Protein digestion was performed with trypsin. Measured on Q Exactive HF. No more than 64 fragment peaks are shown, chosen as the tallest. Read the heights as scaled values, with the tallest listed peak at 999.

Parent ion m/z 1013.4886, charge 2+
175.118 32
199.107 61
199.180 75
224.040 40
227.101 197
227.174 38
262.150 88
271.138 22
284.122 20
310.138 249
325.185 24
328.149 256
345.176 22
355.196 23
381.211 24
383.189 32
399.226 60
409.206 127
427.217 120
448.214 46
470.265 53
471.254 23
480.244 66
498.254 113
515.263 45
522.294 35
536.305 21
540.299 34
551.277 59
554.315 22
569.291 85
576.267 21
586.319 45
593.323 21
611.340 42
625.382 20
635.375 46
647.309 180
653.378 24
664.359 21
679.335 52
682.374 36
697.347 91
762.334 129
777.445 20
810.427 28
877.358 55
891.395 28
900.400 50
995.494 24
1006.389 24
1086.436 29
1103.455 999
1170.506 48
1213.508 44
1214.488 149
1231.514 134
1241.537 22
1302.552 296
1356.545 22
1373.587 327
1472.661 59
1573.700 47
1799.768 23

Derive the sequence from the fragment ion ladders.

Since the precursor at m/z 1013.4886 has charge 2+, its neutral mass is 2024.963 Da.

The y series goes from the C-terminus, and its starting value is water plus a proton (19.018):
y1 175.118: +156.100 = R
y2 262.150: +87.032 = S
y 448.214: +186.064 = a gap that fits W, or A + D, or E + G (order open)
y 576.267: +128.053 = Q
y 647.309: +71.042 = A
y 762.334: +115.025 = D
y 877.358: +115.024 = D
y 1103.455: +226.097 = a gap that fits E + P (order open)
y 1231.514: +128.059 = Q
y 1302.552: +71.038 = A
y 1373.587: +71.035 = A
y 1472.661: +99.074 = V
y 1573.700: +101.039 = T
End of the y ladder to MH+: 452.27 = a gap (residues unknown)

Reading from the N-terminal end, the b series starts at a proton (1.007):
b2 227.174: +226.167 = maybe L/I + L/I
b 554.315: +327.141 = a gap (residues unknown)
b 653.378: +99.063 = V

Joining the ladders at b 227.174 and y 1573.700: 226.10 = a gap that fits E + P (order open)

These steps get as far as (226.167 Da)(226.10 Da)TVAAQ(226.097 Da)DDAQ(186.064 Da)SR, leaving the gaps open.

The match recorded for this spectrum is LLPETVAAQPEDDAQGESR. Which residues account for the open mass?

LL accounts for the 226.167 gap (calc. 226.168).
PE accounts for the 226.10 gap (calc. 226.095).
PE accounts for the 226.097 gap (calc. 226.095).
GE accounts for the 186.064 gap (calc. 186.064).
Total: 2024.965 Da calculated, 2024.963 Da from the precursor.

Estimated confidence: 0.99
Peak assignments:
| m/z | ion |
|---|---|
| 175.12 | y1 |
| 199.11 | int. PE-28 |
| 199.18 | a2 |
| 227.10 | int. PE |
| 227.17 | b2 |
| 262.15 | y2 |
| 271.14 | int. AAQ |
| 310.14 | int. PET-18 |
| 328.15 | int. PET |
| 427.22 | int. PETV |
| 448.21 | y4 |
| 498.25 | int. PETVA |
| 536.31 | b5-18 |
| 554.32 | b5 |
| 569.29 | int. PETVAA |
| 576.27 | y5 |
| 635.38 | b6-18 |
| 647.31 | y6 |
| 653.38 | b6 |
| 762.33 | y7 |
| 777.45 | b8-18 |
| 877.36 | y8 |
| 891.40 | y17-18^2 |
| 900.40 | y17^2 |
| 1086.44 | y10-17 |
| 1103.46 | y10 |
| 1213.51 | y11-18 |
| 1214.49 | y11-17 |
| 1231.51 | y11 |
| 1302.55 | y12 |
| 1373.59 | y13 |
| 1472.66 | y14 |
| 1573.70 | y15 |